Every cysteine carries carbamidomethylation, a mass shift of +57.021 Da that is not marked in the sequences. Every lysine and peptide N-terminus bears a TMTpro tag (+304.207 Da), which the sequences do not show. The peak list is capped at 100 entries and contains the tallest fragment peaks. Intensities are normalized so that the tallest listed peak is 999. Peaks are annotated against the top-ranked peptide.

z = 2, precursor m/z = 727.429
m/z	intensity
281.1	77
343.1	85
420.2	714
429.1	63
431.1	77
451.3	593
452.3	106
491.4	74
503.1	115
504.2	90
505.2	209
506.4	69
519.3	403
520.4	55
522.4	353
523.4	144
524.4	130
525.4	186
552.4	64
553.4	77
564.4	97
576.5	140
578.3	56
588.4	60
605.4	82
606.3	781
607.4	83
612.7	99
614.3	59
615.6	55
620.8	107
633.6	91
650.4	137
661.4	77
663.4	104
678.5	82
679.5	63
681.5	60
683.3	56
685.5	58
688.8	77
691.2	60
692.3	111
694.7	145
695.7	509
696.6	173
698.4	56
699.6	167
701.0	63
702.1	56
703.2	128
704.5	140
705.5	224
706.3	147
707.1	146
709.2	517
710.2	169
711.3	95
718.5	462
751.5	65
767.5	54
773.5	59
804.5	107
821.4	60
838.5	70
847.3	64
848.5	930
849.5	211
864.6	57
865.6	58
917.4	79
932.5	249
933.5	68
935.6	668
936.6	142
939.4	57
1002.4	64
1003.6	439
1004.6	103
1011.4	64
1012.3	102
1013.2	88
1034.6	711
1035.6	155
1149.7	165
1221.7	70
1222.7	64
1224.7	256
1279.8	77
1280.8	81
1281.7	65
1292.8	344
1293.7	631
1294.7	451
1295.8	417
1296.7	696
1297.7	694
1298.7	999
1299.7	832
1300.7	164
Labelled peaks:
848.5	y5
606.3	b3
420.2	b1
1034.6	y7
935.6	y6
451.3	y1
718.5	precursor-18(2+)
1003.6	b7
519.3	b2
522.4	y2
932.5	b6
849.5	y5 13C
1035.6	y7 13C
523.4	y2 13C
936.6	y6 13C
650.4	y3
804.5	b5
452.3	y1 13C
1004.6	b7 13C
607.4	b3 13C
491.4	a2
933.5	b6 13C
751.5	y4
588.4	b3-18
685.5	b4-18
578.3	a3
520.4	b2 13C
ID: DVSPTQAK - 99%
Cleavages seen: 7 of 7; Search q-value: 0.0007; Species: Homo sapiens; Observed mass: 1452.843 Da

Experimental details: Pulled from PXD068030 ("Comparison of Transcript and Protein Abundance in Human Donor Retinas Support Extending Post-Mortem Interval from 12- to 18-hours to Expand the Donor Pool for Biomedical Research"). The sample comes from Homo sapiens. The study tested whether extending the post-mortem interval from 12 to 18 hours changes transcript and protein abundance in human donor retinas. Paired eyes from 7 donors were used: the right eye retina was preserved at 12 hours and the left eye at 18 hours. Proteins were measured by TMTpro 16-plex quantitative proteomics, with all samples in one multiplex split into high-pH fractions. Experimental condition: material: retina (macular punch inferior to fovea); mixed in multiplex: post-mortem interval 12 h and 18 h, 7 donors; fraction: high pH fraction 22% acetonitrile. Peptides were generated by digestion with trypsin. These are CID spectra acquired on Orbitrap Eclipse. Fragment m/z values are accurate only to about 0.5.